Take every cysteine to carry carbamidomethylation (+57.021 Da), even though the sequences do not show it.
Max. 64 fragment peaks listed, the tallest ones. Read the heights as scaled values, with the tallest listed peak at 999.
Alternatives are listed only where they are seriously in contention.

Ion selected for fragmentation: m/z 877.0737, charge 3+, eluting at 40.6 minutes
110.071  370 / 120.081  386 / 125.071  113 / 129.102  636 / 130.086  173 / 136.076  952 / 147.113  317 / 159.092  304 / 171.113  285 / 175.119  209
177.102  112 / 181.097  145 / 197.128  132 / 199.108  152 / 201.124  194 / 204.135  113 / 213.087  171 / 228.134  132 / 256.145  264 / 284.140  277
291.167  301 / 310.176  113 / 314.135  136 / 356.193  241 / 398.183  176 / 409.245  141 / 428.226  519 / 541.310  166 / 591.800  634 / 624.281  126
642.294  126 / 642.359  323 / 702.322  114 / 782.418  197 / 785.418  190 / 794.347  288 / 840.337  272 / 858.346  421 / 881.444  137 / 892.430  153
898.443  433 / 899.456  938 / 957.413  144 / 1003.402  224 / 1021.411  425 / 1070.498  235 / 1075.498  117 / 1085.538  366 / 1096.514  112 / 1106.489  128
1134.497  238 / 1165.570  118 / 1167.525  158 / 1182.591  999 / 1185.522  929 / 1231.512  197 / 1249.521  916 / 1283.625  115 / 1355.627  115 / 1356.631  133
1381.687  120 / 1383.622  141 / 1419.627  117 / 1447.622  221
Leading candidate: EFM[Oxidation]RYDYIDPTPWNE[Methyl]TIHSGK, probability 0.90
Modifications: oxidation on M3 and methylation on E15
Theoretical neutral mass: 2628.1955 Da
Error: +1.4 ppm
Explained intensity: 80%
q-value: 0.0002
Precursor neutral mass: 2628.199 Da
Labelled peaks: 110.071 = imm H; 120.081 = imm F; 129.102 = y1-18; 130.086 = y1-17; 136.076 = imm Y; 147.113 = y1; 159.092 = imm W; 171.113 = internal PT-28; 181.097 = internal PT-18; 199.108 = internal PT; 204.135 = y2; 213.087 = internal DP; 256.145 = internal PW-28; 284.140 = internal PW; 291.167 = y3; 314.135 = internal DPT; 398.183 = internal PWN; 428.226 = y4; 541.310 = y5; 591.800 = y10^2; 642.359 = y6; 785.418 = y7; 794.347 = b6-64; 840.337 = b6-18; 858.346 = b6; 881.444 = y8-18; 899.456 = y8; 957.413 = b7-64; 1003.402 = b7-18; 1021.411 = b7; 1070.498 = b8-64; 1085.538 = y9; 1134.497 = b8; 1165.570 = y10-17; 1182.591 = y10; 1185.522 = b9-64; 1231.512 = b9-18; 1249.521 = b9; 1383.622 = b11-64; 1419.627 = a11; 1447.622 = b11

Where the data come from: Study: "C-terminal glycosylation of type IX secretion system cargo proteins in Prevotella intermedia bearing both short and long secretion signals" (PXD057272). Organism: Prevotella intermedia ATCC 25611 = DSM 20706. Proteins were cut into peptides with trypsin. MS/MS acquired on Orbitrap Fusion Lumos.